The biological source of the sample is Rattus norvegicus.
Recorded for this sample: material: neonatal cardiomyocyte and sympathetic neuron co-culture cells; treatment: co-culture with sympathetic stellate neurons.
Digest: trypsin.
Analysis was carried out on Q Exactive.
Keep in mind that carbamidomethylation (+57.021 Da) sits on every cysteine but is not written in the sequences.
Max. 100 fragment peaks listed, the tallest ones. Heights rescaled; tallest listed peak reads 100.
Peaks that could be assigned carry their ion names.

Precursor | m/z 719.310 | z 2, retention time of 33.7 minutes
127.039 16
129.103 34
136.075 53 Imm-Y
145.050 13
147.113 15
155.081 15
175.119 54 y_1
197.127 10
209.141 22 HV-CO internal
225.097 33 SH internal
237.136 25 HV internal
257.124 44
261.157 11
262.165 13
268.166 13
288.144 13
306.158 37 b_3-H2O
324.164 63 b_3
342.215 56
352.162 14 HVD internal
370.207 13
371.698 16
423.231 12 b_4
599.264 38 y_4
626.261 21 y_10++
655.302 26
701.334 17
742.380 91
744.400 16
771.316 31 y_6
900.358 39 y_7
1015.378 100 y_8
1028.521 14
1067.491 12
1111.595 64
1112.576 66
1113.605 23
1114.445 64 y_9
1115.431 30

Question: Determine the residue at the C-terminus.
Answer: R, arginine.

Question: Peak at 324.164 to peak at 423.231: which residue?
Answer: The gap is 99.067, which matches valine (V), residue mass 99.068.

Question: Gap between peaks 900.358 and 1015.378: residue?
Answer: It works out to 115.020, which fits aspartate (D) (residue mass 115.027).

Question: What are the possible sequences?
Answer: {"VSHVDEGDYTCR": 0.90}

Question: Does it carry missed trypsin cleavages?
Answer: No, none.

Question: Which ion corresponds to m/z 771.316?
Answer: m/z 771.316 is identified as y_6, representing the last 6 residues (GDYTCR), charge 1+.

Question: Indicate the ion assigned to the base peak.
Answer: m/z 1015.378, ion y_8, the last 8 residues (DEGDYTCR), charge 1+.